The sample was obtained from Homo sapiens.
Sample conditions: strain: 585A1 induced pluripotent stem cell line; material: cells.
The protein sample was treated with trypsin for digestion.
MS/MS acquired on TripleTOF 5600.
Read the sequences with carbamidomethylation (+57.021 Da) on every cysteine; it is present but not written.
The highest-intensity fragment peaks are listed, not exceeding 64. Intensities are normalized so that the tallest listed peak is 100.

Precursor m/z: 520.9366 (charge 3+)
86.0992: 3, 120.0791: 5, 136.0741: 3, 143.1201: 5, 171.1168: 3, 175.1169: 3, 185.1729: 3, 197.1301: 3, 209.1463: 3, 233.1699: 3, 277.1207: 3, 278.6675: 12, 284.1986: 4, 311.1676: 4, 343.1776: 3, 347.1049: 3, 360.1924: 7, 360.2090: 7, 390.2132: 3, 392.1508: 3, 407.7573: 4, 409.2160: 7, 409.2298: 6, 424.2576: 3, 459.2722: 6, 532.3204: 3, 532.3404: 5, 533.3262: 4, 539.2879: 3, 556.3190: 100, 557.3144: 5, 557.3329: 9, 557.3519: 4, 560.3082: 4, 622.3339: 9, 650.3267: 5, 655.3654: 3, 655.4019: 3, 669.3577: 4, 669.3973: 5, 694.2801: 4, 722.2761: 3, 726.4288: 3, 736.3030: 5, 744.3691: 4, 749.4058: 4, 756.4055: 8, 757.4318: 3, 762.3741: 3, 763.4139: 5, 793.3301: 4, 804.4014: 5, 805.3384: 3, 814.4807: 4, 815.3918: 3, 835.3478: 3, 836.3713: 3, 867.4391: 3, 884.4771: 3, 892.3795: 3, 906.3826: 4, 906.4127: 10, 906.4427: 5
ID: AVIFEDCAVPVANR, 0.99
Modified residues: only the fixed ones
Elemental formula: C68H109N19O21S
Calculated monoisotopic mass: 1559.7766 Da
Precursor mass error: +7.3 ppm
Share of listed intensity explained: 48%
Backbone bonds with an ion: 8 of 13
Source protein: Isobutyryl-CoA dehydrogenase, mitochondrial (ACAD8, Q9UKU7)
Residues: 245-258
Taxon: Homo sapiens
Precursor neutral mass: 1559.788 Da
Matched peaks:
86.0992: 3 "immonium L/I", 120.0791: 5 "immonium F", 136.0741: 3 "?", 143.1201: 5 "a2", 171.1168: 3 "?", 175.1169: 3 "y1", 185.1729: 3 "?", 197.1301: 3 "internal VP", 209.1463: 3 "?", 233.1699: 3 "?", 277.1207: 3 "internal FE", 278.6675: 12 "y5++", 284.1986: 4 "b3", 311.1676: 4 "?", 343.1776: 3 "y3-NH3", 347.1049: 3 "internal DCA", 360.1924: 7 "y3", 360.2090: 7 "?", 390.2132: 3 "?", 392.1508: 3 "?", 407.7573: 4 "?", 409.2160: 7 "?", 409.2298: 6 "?", 424.2576: 3 "?", 459.2722: 6 "y4", 532.3204: 3 "?", 532.3404: 5 "?", 533.3262: 4 "?", 539.2879: 3 "y5-NH3", 556.3190: 100 "y5", 557.3144: 5 "?", 557.3329: 9 "?", 557.3519: 4 "?", 560.3082: 4 "b5", 622.3339: 9 "?", 650.3267: 5 "?", 655.3654: 3 "?", 655.4019: 3 "?", 669.3577: 4 "?", 669.3973: 5 "?", 694.2801: 4 "?", 722.2761: 3 "?", 726.4288: 3 "y7", 736.3030: 5 "?", 744.3691: 4 "?", 749.4058: 4 "?", 756.4055: 8 "?", 757.4318: 3 "?", 762.3741: 3 "?", 763.4139: 5 "?", 793.3301: 4 "?", 804.4014: 5 "?", 805.3384: 3 "?", 814.4807: 4 "?", 815.3918: 3 "?", 835.3478: 3 "?", 836.3713: 3 "?", 867.4391: 3 "?", 884.4771: 3 "?", 892.3795: 3 "?", 906.3826: 4 "?", 906.4127: 10 "b8", 906.4427: 5 "?"